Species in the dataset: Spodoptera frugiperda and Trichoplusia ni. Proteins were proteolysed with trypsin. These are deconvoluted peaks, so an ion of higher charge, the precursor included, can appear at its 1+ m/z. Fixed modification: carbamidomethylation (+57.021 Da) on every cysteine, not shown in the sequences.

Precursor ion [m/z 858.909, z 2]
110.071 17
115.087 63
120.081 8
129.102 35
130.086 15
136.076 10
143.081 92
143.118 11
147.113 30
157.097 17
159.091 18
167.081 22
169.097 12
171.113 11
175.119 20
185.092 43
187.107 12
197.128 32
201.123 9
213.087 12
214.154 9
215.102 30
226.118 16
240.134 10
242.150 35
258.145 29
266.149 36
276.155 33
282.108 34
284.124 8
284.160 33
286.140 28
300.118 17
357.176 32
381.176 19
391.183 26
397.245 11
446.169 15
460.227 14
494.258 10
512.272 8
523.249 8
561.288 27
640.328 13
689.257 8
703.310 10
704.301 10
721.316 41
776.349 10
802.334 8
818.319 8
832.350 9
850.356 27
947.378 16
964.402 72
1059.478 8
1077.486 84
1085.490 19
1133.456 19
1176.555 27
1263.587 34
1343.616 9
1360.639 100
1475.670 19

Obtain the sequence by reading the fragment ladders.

In neutral form, the 2+ precursor at m/z 858.909 has a mass of 1715.803 Da.

Take water plus a proton (19.018) as the start and read the y series from the C-terminus:
y1 147.113: +128.095 = K
y2 276.155: +129.042 = E
y3 391.183: +115.028 = D
y5 561.288: +170.105 = a gap that could be A + V, or G + L/I
y6 721.316: +160.028 = C(+57.02)
y7 850.356: +129.040 = E
y8 964.402: +114.046 = N
y9 1077.486: +113.084 = L/I
y10 1176.555: +99.069 = V
y11 1263.587: +87.032 = S
y12 1360.639: +97.052 = P
y13 1475.670: +115.031 = D
Between the last y ion and the whole peptide (MH+): 241.14 = a gap that could be L/I + Q

b series, read from the N-terminus, starting from a proton (1.007):
b2 143.081: +142.074 = possibly A + A
b3 242.150: +99.069 = V
b4 357.176: +115.026 = D
b 640.328: +283.152 = a gap that could be P + W

From these steps alone: [142.074 Da]VDPSVLNEC[170.105 Da]DEK. L stands for leucine or isoleucine, which have the same mass.

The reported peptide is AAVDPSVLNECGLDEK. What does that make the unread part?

- AA: calculated 142.074, observed 142.074
- GL: calculated 170.106, observed 170.105
The whole peptide comes to 1715.804 Da, against 1715.803 measured.

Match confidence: 99%
Fragment annotation: 147.113 is y1, 276.155 is y2, 391.183 is y3, 561.288 is y5, 721.316 is y6, 850.356 is y7, 964.402 is y8, 1077.486 is y9, 1176.555 is y10, 1263.587 is y11, 1360.639 is y12, 1475.670 is y13, 143.081 is b2, 242.150 is b3, 357.176 is b4, 640.328 is b7, 129.102 is y1-H2O, 130.086 is y1-NH3, 258.145 is y2-H2O, 703.310 is y6-H2O, 832.350 is y7-H2O, 947.378 is y8-NH3, 1059.478 is y9-H2O, 1343.616 is y12-NH3, 523.249 is b6-H2O, 115.087 is a2, 214.154 is a3, 143.118 is internal AV-CO, 157.097 is internal PS-CO, 167.081 is internal PS-H2O, 169.097 is internal SV-H2O, 171.113 is internal AV, 185.092 is internal PS, 187.107 is internal SV, 213.087 is internal DP, 215.102 is internal VD, 266.149 is internal PSV-H2O, 282.108 is internal DPS-H2O, 284.160 is internal PSV, 286.140 is internal AVD, 300.118 is internal DPS, 397.245 is internal PSVL, 446.169 is internal CGLD